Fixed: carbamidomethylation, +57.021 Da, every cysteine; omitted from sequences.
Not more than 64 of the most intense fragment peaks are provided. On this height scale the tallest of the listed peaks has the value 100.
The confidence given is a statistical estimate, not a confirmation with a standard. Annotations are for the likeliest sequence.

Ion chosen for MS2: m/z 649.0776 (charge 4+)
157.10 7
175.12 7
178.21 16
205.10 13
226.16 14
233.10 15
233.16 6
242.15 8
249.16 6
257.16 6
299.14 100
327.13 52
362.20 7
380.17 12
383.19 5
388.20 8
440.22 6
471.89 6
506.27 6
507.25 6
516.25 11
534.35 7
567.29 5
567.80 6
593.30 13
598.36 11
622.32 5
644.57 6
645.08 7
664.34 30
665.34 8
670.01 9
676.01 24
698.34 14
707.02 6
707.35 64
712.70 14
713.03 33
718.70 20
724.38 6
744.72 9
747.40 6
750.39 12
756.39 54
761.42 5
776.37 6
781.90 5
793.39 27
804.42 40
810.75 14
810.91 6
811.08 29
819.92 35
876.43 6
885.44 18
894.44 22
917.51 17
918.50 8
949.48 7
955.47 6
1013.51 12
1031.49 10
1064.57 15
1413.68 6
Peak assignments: y1 = 175.12; y4 = 506.27; y5 = 593.30; y6 = 664.34; y7 = 793.39; y8 = 894.44; y9 = 1031.49; y9^2+ = 516.25; y13 = 1413.68; y13^2+ = 707.35; y13^3+ = 471.89; y15^2+ = 819.92; y16^2+ = 885.44; y17^2+ = 949.48; y19^2+ = 1013.51; y19^3+ = 676.01; y20^3+ = 718.70; y21^3+ = 756.39; y22^3+ = 810.75; b2 = 327.13; b3 = 440.22; b8 = 955.47; b13^2+ = 724.38; b14^2+ = 781.90; b15^3+ = 567.29; y8-18 = 876.43; y9-18^2+ = 507.25; y13-18^2+ = 698.34; y15-18^2+ = 810.91; a2 = 299.14; precursor-18^4+ = 644.57; PK internal = 226.16; LQ internal = 242.15; GAK internal = 257.16; PGLD internal = 383.19; GAKM internal = 388.20; y22^3+ M+1 = 811.08
Proposed sequence: YYLQGAKMPKPGLDHTEASFSPR
ID confidence: almost certain
Alternative assignments: none
Calculated monoisotopic mass: 2592.2795 Da
Precursor mass error: +0.7 ppm
Bonds covered: 16 of 22
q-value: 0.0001
Protein's organism: Macaca mulatta

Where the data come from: The analysed material came from Macaca mulatta. The sample: material: depleted plasma; health: cortical injury of primary motor cortex; time: 14 days after injury (before second infusion). The enzyme used for digestion was trypsin. These are HCD spectra acquired on Orbitrap Fusion Lumos.